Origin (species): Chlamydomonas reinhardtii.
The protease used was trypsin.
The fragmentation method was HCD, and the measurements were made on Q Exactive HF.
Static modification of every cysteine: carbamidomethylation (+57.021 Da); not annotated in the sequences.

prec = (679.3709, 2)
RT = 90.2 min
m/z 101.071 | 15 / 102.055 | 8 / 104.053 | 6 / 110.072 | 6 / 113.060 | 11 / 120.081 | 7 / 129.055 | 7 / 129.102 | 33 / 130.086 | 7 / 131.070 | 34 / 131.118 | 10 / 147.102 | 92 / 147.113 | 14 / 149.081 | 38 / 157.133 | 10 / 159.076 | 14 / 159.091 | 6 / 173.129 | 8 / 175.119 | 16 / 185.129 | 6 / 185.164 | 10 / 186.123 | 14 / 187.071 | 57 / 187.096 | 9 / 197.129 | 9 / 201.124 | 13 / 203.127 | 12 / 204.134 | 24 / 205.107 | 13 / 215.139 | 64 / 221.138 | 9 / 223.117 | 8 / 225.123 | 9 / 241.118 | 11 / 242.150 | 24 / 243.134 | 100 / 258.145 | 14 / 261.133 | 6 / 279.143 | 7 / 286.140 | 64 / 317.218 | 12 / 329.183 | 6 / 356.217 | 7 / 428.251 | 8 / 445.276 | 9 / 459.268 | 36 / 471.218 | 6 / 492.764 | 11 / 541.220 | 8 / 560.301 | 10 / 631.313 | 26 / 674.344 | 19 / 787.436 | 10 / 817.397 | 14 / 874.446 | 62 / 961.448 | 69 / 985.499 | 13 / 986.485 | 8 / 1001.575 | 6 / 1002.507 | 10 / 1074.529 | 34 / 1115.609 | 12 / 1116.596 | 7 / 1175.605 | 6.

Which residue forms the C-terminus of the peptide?
It is lysine (K).

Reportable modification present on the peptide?
Negative.

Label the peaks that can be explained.
  243.134 b2
  215.139 a2
  129.102 y1-H2O
  204.134 y2
  674.344 y6
  101.071 imm. Q
  186.123 y2-H2O
  147.113 y1
  985.499 y9-NH3
  1115.609 y10
  317.218 y3
  492.764 y9-H2O++
  787.436 y7
  1002.507 y9
  560.301 y5
  225.123 b2-H2O
  445.276 y4
  428.251 y4-NH3
  102.055 imm. E
  356.217 b3
  130.086 y1-NH3
  329.183 LQS internal
  471.218 LNDQ internal

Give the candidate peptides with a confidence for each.
1) LELQSLNDQLGK (confidence 0.99)
Apparently also in the isolation window: DAVISGWGDGNIR (2+, m/z 680.34): y1 175.119, b2 187.071, b3 286.140, y4 459.268, y6 631.313, y7 817.397, y9 961.448, y10 1074.529